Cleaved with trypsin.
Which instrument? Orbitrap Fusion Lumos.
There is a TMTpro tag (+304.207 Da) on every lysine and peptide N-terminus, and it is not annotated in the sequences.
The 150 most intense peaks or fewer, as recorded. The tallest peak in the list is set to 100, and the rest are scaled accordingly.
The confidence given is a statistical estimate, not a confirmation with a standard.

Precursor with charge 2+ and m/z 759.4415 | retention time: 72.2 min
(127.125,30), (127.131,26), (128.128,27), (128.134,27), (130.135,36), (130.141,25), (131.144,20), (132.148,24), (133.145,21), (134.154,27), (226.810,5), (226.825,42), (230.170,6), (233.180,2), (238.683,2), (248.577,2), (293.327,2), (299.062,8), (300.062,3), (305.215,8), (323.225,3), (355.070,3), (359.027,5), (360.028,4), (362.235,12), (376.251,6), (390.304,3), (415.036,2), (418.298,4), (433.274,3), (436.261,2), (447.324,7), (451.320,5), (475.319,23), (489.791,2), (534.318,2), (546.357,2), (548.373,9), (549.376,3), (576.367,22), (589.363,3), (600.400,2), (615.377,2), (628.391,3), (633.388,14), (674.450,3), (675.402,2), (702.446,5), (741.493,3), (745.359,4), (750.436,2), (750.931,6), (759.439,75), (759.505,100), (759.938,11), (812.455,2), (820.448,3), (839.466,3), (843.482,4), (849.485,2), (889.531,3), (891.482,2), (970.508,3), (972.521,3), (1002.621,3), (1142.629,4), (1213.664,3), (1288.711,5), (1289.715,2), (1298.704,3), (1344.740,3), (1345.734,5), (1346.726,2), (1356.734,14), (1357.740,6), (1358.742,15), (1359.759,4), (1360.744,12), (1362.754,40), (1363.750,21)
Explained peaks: 843.482 (y7); 972.521 (y8); 1142.629 (y10); 376.251 (b1); 433.274 (b2); 546.357 (b3); 675.402 (b4); 889.531 (b6); 1002.621 (b7); 750.436 (prec-H2O^2+); 750.931 (prec-NH3^2+); 759.439 (prec^2+); 305.215 (tag ion); 127.125 (reporter ion); 127.131 (reporter ion); 128.128 (reporter ion); 128.134 (reporter ion); 130.135 (reporter ion); 130.141 (reporter ion); 131.144 (reporter ion); 132.148 (reporter ion); 133.145 (reporter ion); 134.154 (reporter ion); 759.938 (prec^2+ isotope)
Ranking:
* AGIELTLFHGR - high, 90%
PTMs: only the fixed ones
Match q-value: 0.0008
Observed mass: 1516.868 Da